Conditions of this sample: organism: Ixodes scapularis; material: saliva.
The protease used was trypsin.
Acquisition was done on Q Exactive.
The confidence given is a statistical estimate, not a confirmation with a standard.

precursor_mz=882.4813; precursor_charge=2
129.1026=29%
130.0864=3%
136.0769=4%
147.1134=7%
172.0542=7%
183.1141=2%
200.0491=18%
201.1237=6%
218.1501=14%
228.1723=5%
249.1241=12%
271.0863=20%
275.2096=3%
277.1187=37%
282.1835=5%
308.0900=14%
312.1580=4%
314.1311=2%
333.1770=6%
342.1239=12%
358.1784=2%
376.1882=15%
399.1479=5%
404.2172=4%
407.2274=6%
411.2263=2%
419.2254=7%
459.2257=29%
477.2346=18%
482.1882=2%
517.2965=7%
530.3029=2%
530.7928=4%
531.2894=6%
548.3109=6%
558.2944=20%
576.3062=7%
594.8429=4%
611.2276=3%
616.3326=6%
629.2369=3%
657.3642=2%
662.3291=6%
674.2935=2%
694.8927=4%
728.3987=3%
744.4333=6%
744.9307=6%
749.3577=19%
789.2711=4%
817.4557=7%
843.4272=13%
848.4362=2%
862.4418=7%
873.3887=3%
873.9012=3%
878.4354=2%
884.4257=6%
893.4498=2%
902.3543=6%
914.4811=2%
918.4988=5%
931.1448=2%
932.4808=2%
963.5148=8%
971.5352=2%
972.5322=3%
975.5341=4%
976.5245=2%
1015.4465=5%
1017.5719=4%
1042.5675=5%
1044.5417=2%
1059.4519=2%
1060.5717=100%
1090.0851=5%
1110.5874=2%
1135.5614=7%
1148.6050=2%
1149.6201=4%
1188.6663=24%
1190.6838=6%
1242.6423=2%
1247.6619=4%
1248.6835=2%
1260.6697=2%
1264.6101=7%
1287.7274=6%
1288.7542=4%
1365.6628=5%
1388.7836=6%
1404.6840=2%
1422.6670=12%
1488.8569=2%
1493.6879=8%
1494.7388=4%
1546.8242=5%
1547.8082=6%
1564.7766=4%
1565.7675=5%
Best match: FEVTVKPPSYVLADAK
ID confidence: 0.99
Precursor error: -1.4 ppm; Share of listed intensity explained: 56%; Precursor neutral mass: 1762.948 Da; Residues the ladder does not order: F1-E2, P8-Y10
What each peak is: 129.1026 y1-H2O, 130.0864 y1-NH3, 136.0769 imm Y, 147.1134 y1, 201.1237 y2-NH3, 218.1501 y2, 228.1723 internal VK, 249.1241 a2, 277.1187 b2, 333.1770 y3, 358.1784 b3-H2O, 376.1882 b3, 404.2172 y4, 459.2257 b4-H2O, 477.2346 b4, 517.2965 y5, 530.7928 y10(2+), 548.3109 a5, 558.2944 b5-H2O, 576.3062 b5, 594.8429 y11(2+), 657.3642 internal PPSYVL, 694.8927 y13(2+), 744.4333 y14(2+), 744.9307 y14(2+) 13C, 848.4362 y8-H2O, 963.5148 y9, 1042.5675 y10-H2O, 1060.5717 y10, 1148.6050 b10, 1188.6663 y11, 1247.6619 b11, 1287.7274 y12, 1388.7836 y13, 1546.8242 b14